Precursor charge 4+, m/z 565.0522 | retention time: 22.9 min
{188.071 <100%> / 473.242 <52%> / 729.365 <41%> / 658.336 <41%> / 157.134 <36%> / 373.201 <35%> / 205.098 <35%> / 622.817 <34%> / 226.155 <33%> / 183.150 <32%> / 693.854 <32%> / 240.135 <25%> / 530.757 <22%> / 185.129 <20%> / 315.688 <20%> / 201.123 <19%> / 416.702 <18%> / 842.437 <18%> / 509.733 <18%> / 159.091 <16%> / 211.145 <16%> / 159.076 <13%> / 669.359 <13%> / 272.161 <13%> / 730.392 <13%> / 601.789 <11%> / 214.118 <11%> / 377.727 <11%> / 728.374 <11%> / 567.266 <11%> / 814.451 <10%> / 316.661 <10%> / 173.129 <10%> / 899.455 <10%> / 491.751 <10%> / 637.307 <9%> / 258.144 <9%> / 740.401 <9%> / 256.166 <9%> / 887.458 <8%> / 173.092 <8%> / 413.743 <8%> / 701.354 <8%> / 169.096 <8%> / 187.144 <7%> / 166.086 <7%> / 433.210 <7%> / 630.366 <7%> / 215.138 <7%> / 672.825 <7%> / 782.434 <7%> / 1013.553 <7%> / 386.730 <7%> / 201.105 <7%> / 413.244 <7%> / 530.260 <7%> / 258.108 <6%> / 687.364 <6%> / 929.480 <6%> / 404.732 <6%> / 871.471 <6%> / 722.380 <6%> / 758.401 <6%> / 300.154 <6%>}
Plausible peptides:
* EKEKTAIAAALADAEN(+0.98)RARDL	98%
Modifications: deamidation on N16
Precursor error: +3.9 ppm
Share of listed intensity explained: 38%
Cleavages seen: 10 of 20
Measured neutral mass: 2256.180 Da
Residues whose order the peaks leave open: E1-K2, E3-A6, L11-A12, A14-E15, R17-L21
Assignments: 214.118 = AAA internal; 240.135 = b2-H2O; 256.166 = AIA internal; 258.108 = ADA internal; 258.144 = b2; 300.154 = b5-NH3^2+; 315.688 = y5^2+; 373.201 = y6^2+; 473.242 = y8^2+; 530.757 = y9^2+; 622.817 = y11^2+; 630.366 = y5; 658.336 = y12^2+; 669.359 = b6-H2O; 687.364 = b6; 693.854 = y13^2+; 728.374 = y6-NH3; 729.365 = y14^2+; 782.434 = b7-H2O; 1013.553 = b10

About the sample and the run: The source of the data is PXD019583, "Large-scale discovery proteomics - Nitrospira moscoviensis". The sample under study is from Nitrospira moscoviensis. Proteins were cut into peptides with chymotrypsin. Instrument = Q Exactive.